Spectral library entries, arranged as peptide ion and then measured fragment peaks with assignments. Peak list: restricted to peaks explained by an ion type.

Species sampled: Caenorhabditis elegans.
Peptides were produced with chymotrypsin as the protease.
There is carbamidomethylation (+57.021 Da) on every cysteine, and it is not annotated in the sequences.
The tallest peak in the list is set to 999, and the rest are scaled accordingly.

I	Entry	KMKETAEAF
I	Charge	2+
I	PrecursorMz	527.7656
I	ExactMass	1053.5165
| mz | Abundance | label |
| --- | --- | --- |
| 102.055 | 87 | immonium E |
| 120.081 | 447 | immonium F |
| 145.098 | 35 | TA-CO internal |
| 155.082 | 39 | TA-H2O internal |
| 166.087 | 999 | y1 |
| 173.092 | 147 | TA internal |
| 201.087 | 149 | AE internal |
| 237.124 | 358 | y2 |
| 240.135 | 57 | KE-H2O internal |
| 258.145 | 33 | KE internal |
| 260.144 | 76 | b2 |
| 284.124 | 35 | ETA-H2O internal |
| 302.135 | 60 | ETA internal |
| 388.238 | 56 | b3 |
| 431.177 | 30 | ETAE internal |
| 499.271 | 59 | b4-H2O |
| 517.280 | 51 | b4 |
| 600.318 | 56 | b5-H2O |
| 618.329 | 52 | b5 |
| 661.370 | 91 | a6 |
| 671.355 | 138 | b6-H2O |
| 689.366 | 159 | b6 |
| 790.413 | 31 | a7 |
| 795.390 | 40 | y7 |
| 800.397 | 110 | b7-H2O |
| 818.407 | 313 | b7 |
| 861.450 | 108 | a8 |
| 871.434 | 46 | b8-H2O |
| 872.420 | 41 | b8-NH3 |
| 889.446 | 219 | b8 |
| 926.430 | 41 | y8 |
Posterior probability: 0.99

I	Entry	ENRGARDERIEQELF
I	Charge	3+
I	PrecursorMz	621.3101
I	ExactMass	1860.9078
| mz | Abundance | label |
| --- | --- | --- |
| 166.086 | 494 | y1 |
| 244.093 | 103 | b2 |
| 400.195 | 234 | b3 |
| 783.378 | 146 | b13-H2O(2+) |
| 1063.544 | 136 | y8 |
| 1309.636 | 303 | b11-NH3 |
| 1437.688 | 641 | b12-NH3 |
| 1454.718 | 119 | b12 |
| 1555.761 | 440 | a13 |
| 1565.745 | 109 | b13-H2O |
| 1566.731 | 768 | b13-NH3 |
| 1583.759 | 999 | b13 |
| 1668.846 | 218 | a14 |
| 1679.819 | 118 | b14-NH3 |
| 1696.843 | 279 | b14 |
| 1714.853 | 328 | y14-H2O |
| 1732.873 | 188 | y14 |
Posterior probability: 0.99